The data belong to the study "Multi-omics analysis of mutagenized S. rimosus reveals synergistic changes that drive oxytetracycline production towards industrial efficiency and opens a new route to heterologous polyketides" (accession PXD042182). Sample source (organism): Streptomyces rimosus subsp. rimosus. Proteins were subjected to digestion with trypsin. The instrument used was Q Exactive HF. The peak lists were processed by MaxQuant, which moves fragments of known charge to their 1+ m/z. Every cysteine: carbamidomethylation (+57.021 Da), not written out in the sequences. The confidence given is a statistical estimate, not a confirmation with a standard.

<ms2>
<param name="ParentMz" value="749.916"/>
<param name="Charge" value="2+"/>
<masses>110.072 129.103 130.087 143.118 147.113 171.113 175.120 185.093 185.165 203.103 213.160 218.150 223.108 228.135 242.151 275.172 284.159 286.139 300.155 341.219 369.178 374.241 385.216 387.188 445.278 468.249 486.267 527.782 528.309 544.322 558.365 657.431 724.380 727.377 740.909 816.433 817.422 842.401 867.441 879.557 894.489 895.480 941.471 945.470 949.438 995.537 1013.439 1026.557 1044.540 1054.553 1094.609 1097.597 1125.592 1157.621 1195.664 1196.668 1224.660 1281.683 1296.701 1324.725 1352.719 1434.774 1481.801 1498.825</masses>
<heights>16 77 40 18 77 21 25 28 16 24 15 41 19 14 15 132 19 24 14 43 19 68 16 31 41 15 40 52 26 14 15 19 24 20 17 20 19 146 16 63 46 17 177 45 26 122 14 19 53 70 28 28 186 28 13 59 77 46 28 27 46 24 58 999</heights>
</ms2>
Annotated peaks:
147.113 y1
218.150 y2
275.172 y3
374.241 y4
445.278 y5
558.365 y6
657.431 y7
385.216 b3
727.377 b6
842.401 b7
941.471 b8
1054.553 b9
527.782 b9++
1125.592 b10
1224.660 b11
1281.683 b12
1352.719 b13
129.103 y1-H2O
130.087 y1-NH3
1324.725 y13-H2O
1026.557 a9
1097.597 a10
1196.668 a11
740.909 prec-H2O++
1498.825 prec
228.135 int(AVG)
341.219 int(LAVG)
Suggested sequence: RVENVEDVLAVGAK
Confidence: near certain
PTMs: none; Chemical formula: C64H111N19O22; Calculated monoisotopic mass: 1497.8151 Da; Bonds covered: 9 of 13; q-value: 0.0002; Protein: Polyribonucleotide nucleotidyltransferase (pnp, A0ABY3YWZ8); Residues: 691-704; Precursor neutral mass: 1497.817 Da; Order not fixed by the main ion series: R1-E3, N4-E6